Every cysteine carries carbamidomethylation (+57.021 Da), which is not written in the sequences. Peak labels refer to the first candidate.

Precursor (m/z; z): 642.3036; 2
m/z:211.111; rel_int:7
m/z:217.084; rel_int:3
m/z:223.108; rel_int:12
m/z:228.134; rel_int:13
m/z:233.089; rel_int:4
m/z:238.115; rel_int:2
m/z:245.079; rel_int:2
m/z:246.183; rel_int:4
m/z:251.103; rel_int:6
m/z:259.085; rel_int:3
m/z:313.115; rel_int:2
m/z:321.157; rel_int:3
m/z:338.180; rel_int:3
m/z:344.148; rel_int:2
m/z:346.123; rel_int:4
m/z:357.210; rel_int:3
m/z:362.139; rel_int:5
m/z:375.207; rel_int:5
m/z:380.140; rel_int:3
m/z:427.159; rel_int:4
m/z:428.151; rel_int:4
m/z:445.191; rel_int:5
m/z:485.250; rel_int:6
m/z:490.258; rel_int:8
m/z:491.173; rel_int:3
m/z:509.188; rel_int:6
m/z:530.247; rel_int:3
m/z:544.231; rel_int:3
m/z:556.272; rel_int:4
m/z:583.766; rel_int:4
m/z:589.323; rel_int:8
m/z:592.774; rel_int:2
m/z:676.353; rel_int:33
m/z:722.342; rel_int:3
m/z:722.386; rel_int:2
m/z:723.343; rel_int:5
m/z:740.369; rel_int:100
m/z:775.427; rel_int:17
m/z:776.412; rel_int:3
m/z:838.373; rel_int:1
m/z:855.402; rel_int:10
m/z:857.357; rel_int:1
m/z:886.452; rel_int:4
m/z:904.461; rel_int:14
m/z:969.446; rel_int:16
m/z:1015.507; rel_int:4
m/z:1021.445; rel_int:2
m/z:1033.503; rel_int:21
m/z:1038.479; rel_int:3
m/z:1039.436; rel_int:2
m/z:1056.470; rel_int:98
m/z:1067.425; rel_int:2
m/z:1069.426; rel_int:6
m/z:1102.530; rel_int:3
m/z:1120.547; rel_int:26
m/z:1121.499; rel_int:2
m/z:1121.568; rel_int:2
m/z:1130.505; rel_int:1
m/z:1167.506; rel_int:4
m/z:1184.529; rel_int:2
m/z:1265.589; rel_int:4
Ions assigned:
223.108  a2
233.089  b2-H2O
246.183  y2
251.103  b2
344.148  internal-VDE
346.123  internal-SEE
357.210  y3-H2O
362.139  b3-H2O
380.140  b3
445.191  internal-SEEV
490.258  y4
491.173  b4-H2O
509.188  b4
589.323  y5
676.353  y6
775.427  y7
886.452  y8-H2O
904.461  y8
1015.507  y9-H2O
1033.503  y9
1102.530  y10-H2O
1120.547  y10
Sequences that fit:
* YSEEVSVDEVK - 99%
PTMs: none
Elemental formula: C55H86N12O23
Monoisotopic mass: 1282.5929 Da
Precursor mass error: -0.2 ppm
Explained intensity: 36%
Cleavages seen: 8 of 10
Precursor neutral mass: 1282.593 Da
Residues the ladder does not order: D8-E9, V10-K11

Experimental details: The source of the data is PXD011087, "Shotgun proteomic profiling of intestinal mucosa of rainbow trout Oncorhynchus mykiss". organism=Oncorhynchus mykiss. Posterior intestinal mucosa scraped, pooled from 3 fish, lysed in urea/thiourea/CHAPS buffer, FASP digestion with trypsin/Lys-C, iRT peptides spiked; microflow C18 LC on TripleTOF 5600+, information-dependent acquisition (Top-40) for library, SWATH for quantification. Sample conditions: material: posterior intestinal mucosa; treatment: Yersinia ruckeri biotype 1 (CSF007-82) bath exposure; time: 3 days post exposure; extract: FASP tryptic digest. The peptides come from proteins digested with trypsin. Recorded on TripleTOF 5600.